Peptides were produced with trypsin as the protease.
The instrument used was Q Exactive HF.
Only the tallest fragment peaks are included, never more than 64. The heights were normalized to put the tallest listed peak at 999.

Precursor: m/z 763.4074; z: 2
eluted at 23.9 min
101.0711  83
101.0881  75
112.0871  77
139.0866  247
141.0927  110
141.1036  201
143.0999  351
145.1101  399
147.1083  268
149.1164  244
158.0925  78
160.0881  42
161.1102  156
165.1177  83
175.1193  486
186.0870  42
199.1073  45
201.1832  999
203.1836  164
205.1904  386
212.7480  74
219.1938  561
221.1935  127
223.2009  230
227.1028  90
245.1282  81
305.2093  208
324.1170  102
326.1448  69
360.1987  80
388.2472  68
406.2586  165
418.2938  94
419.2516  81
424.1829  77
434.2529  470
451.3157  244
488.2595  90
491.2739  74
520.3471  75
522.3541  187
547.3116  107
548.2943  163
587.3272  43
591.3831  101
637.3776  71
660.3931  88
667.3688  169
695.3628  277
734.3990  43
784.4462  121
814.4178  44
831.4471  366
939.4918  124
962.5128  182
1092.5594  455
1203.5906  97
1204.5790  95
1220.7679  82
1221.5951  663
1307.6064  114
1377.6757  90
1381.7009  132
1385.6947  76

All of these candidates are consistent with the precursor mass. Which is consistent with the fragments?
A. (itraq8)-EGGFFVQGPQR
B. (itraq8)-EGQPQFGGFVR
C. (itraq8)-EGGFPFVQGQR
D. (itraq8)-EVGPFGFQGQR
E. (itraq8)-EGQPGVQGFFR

C
Series b and y, matched ions: 7 for A, 4 for B, 12 for C, 5 for D and 4 for E.

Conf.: confident
Fragment annotation: 175.12 -> y1; 360.20 -> y3; 488.26 -> y4; 587.33 -> y5; 734.40 -> y6; 831.45 -> y7; 1092.56 -> y10; 434.25 -> b1; 491.27 -> b2; 548.29 -> b3; 695.36 -> b4; 939.49 -> b6; 158.09 -> y1-17; 814.42 -> y7-17; 406.26 -> a1; 667.37 -> a4; 101.07 -> Imm-Q; 112.09 -> Imm-R-17